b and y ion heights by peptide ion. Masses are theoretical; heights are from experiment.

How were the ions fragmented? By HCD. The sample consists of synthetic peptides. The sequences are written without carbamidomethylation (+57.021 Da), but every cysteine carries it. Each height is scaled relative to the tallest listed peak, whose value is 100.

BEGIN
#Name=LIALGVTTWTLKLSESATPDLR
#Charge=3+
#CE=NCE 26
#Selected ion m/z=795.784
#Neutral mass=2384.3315
175.119 / 6 = y1 | 227.175 / 34 = b2 | 288.203 / 14 = y2 | 298.213 / 32 = b3 | 411.297 / 4 = b4 |
468.318 / 4 = b5 | 500.283 / 9 = y4 | 567.386 / 5 = b6 | 601.330 / 9 = y5 | 672.367 / 4 = y6 |
759.400 / 12 = y7 | 808.936 / 8 = y14²⁺ | 859.460 / 15 = y15²⁺ | 888.442 / 8 = y8 | 909.983 / 37 = y16²⁺ |
959.518 / 18 = y17²⁺ | 975.474 / 15 = y9 | 988.028 / 90 = y18²⁺ | 1044.570 / 29 = y19²⁺ | 1056.609 / 4 = b10 |
1080.089 / 100 = y20²⁺ | 1088.558 / 9 = y10 | 1136.631 / 6 = y21²⁺ | 1216.653 / 6 = y11 | 1430.785 / 4 = y13
END

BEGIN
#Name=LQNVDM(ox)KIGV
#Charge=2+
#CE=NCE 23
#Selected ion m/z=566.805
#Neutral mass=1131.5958
118.086 / 2 = y1 | 175.108 / 15 = y2 | 242.150 / 68 = b2 | 288.192 / 2 = y3 | 356.193 / 17 = b3 |
416.287 / 4 = y4 | 423.213 / 5 = b7²⁺ | 446.234 / 4 = y8²⁺ | 455.261 / 14 = b4 | 479.755 / 14 = b8²⁺ |
508.266 / 12 = b9²⁺ | 510.263 / 15 = y9²⁺ | 563.322 / 10 = y5 | 570.288 / 4 = b5 | 678.349 / 38 = y6 |
777.417 / 14 = y7 | 845.419 / 10 = b7 | 891.460 / 100 = y8 | 958.503 / 16 = b8 | 1015.524 / 4 = b9
END

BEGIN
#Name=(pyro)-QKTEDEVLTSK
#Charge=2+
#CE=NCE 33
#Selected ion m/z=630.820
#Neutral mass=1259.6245
147.113 / 30 = y1 | 234.145 / 70 = y2 | 240.134 / 100 = b2 | 335.193 / 83 = y3 | 341.182 / 34 = b3 |
407.185 / 2 = b7²⁺ | 448.277 / 48 = y4 | 470.225 / 16 = b4 | 514.251 / 1 = b9²⁺ | 547.345 / 20 = y5 |
585.251 / 14 = b5 | 676.388 / 20 = y6 | 714.294 / 6 = b6 | 791.415 / 31 = y7 | 813.362 / 8 = b7 |
920.457 / 21 = y8 | 926.447 / 4 = b8 | 1021.505 / 31 = y9 | 1027.494 / 1 = b9
END

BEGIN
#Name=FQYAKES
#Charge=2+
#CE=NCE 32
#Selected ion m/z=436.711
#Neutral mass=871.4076
106.050 / 15 = y1 | 276.134 / 75 = b2 | 299.148 / 2 = y5²⁺ | 363.187 / 100 = y3 | 434.225 / 50 = y4 |
439.198 / 8 = b3 | 597.288 / 72 = y5 | 725.346 / 10 = y6
END

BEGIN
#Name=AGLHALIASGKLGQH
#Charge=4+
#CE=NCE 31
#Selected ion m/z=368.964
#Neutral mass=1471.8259
129.066 / 7 = b2 | 156.077 / 100 = y1 | 190.108 / 2 = b4²⁺ | 227.624 / 1 = y4²⁺ | 284.135 / 4 = y2 |
291.672 / 7 = y5²⁺ | 304.175 / 7 = y9³⁺ | 320.182 / 15 = y6²⁺ | 341.157 / 36 = y3 | 363.698 / 38 = y7²⁺ |
379.209 / 35 = b4 | 399.217 / 33 = y8²⁺ | 411.235 / 35 = y12³⁺ | 448.930 / 2 = y13³⁺ | 450.246 / 31 = b5 |
454.241 / 48 = y4 | 455.759 / 9 = y9²⁺ | 467.937 / 11 = y14³⁺ | 512.301 / 4 = y10²⁺ | 547.819 / 6 = y11²⁺ |
563.330 / 34 = b6 | 582.336 / 7 = y5 | 616.349 / 5 = y12²⁺ | 639.357 / 19 = y6 | 676.414 / 9 = b7 |
726.389 / 26 = y7 | 797.426 / 20 = y8 | 910.510 / 5 = y9 | 1023.595 / 2 = y10
END

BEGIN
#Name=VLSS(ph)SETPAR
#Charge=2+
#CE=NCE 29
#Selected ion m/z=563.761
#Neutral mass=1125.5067
175.119 / 31 = y1 | 213.160 / 100 = b2 | 246.156 / 3 = y2 | 300.192 / 13 = b3 | 343.209 / 52 = y3 |
444.257 / 44 = y4 | 457.684 / 8 = y8²⁺ | 514.226 / 40 = y9²⁺ | 573.299 / 32 = y5 | 660.331 / 33 = y6 |
827.329 / 26 = y7 | 914.362 / 70 = y8 | 1027.446 / 10 = y9
END

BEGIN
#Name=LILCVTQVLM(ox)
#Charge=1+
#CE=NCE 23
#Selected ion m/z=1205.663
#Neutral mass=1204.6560
279.137 / 1 = y2 | 500.290 / 2 = b4 | 506.264 / 10 = y4 | 599.359 / 8 = b5 | 607.312 / 14 = y5 |
700.406 / 5 = b6 | 706.380 / 4 = y6 | 828.465 / 27 = b7 | 866.411 / 7 = y7 | 927.533 / 100 = b8 |
979.495 / 7 = y8 | 1040.617 / 38 = b9
END

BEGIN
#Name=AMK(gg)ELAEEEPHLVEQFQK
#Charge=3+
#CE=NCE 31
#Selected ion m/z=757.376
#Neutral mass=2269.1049
147.113 / 33 = y1 | 203.085 / 14 = b2 | 275.171 / 22 = y2 | 422.240 / 18 = y3 | 445.223 / 85 = b3 |
514.780 / 21 = y8²⁺ | 550.298 / 16 = y4 | 563.306 / 83 = y9²⁺ | 574.265 / 20 = b4 | 627.828 / 10 = y10²⁺ |
679.341 / 31 = y5 | 687.349 / 17 = b5 | 692.349 / 16 = y11²⁺ | 756.870 / 27 = y12²⁺ | 758.387 / 100 = b6 |
778.409 / 42 = y6 | 792.389 / 68 = y13²⁺ | 848.931 / 63 = y14²⁺ | 887.429 / 7 = b7 | 891.493 / 38 = y7 |
913.452 / 61 = y15²⁺ | 1016.472 / 5 = b8 | 1028.552 / 17 = y8 | 1034.521 / 25 = y16²⁺ | 1125.605 / 58 = y9 |
1254.648 / 8 = y10
END

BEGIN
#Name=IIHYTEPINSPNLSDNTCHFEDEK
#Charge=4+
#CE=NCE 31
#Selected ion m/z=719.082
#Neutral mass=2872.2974
147.113 / 20 = y1 | 276.155 / 51 = y2 | 364.234 / 49 = b3 | 379.198 / 7 = b6²⁺ | 391.182 / 18 = y3 |
427.724 / 87 = b7²⁺ | 484.266 / 4 = b8²⁺ | 520.225 / 18 = y4 | 527.298 / 24 = b4 | 541.287 / 7 = b9²⁺ |
569.242 / 38 = y14³⁺ | 584.803 / 9 = b10²⁺ | 590.240 / 7 = y9²⁺ | 598.253 / 4 = y15³⁺ | 647.754 / 9 = y10²⁺ |
667.293 / 24 = y5 | 691.270 / 31 = y11²⁺ | 747.812 / 24 = y12²⁺ | 757.388 / 98 = b6 | 804.352 / 24 = y6 |
804.833 / 22 = y13²⁺ | 853.360 / 100 = y14²⁺ | 896.876 / 22 = y15²⁺ | 953.897 / 20 = y16²⁺ | 964.383 / 13 = y7 |
967.525 / 31 = b8 | 1065.431 / 11 = y8 | 1081.568 / 9 = b9 | 1168.600 / 7 = b10 | 1179.474 / 18 = y9 |
1294.500 / 18 = y10 | 1381.532 / 36 = y11 | 1494.617 / 7 = y12 | 1608.659 / 4 = y13
END

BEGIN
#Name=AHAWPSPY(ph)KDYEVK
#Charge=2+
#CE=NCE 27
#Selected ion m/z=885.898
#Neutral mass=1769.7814
147.113 / 6 = y1 | 209.103 / 36 = b2 | 246.181 / 15 = y2 | 280.140 / 79 = b3 | 375.224 / 3 = y3 |
466.220 / 57 = b4 | 538.287 / 17 = y4 | 563.273 / 3 = b5 | 617.258 / 3 = b10²⁺ | 650.305 / 8 = b6 |
653.292 / 15 = y10²⁺ | 698.790 / 3 = b11²⁺ | 746.331 / 12 = y11²⁺ | 763.311 / 21 = b12²⁺ | 781.850 / 28 = y12²⁺ |
812.845 / 19 = b13²⁺ | 850.379 / 8 = y13²⁺ | 1121.491 / 13 = y8 | 1208.523 / 9 = y9 | 1233.509 / 11 = b10 |
1305.576 / 100 = y10 | 1396.572 / 2 = b11 | 1491.656 / 15 = y11 | 1525.615 / 8 = b12 | 1562.693 / 9 = y12 |
1624.683 / 3 = b13
END

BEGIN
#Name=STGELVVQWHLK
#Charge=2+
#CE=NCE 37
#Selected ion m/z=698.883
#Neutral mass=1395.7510
147.113 / 14 = y1 | 189.087 / 45 = b2 | 246.108 / 15 = b3 | 260.197 / 24 = y2 | 375.151 / 45 = b4 |
397.256 / 100 = y3 | 405.735 / 4 = y6²⁺ | 488.235 / 14 = b5 | 569.288 / 6 = b10²⁺ | 583.335 / 63 = y4 |
587.304 / 6 = b6 | 711.394 / 35 = y5 | 810.462 / 92 = y6 | 909.531 / 55 = y7 | 1022.615 / 29 = y8 |
1151.657 / 4 = y9 | 1208.679 / 15 = y10
END

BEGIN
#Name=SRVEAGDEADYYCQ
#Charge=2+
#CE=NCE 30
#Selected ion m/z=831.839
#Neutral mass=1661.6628
147.076 / 27 = y1 | 307.107 / 77 = y2 | 458.212 / 6 = b9²⁺ | 470.170 / 16 = y3 | 472.251 / 15 = b4 |
515.725 / 13 = b10²⁺ | 543.289 / 9 = b5 | 597.257 / 12 = b11²⁺ | 715.337 / 26 = b7 | 844.380 / 16 = b8 |
915.417 / 20 = b9 | 1030.444 / 100 = b10 | 1193.507 / 63 = b11 | 1356.570 / 53 = b12 | 1516.601 / 8 = b13
END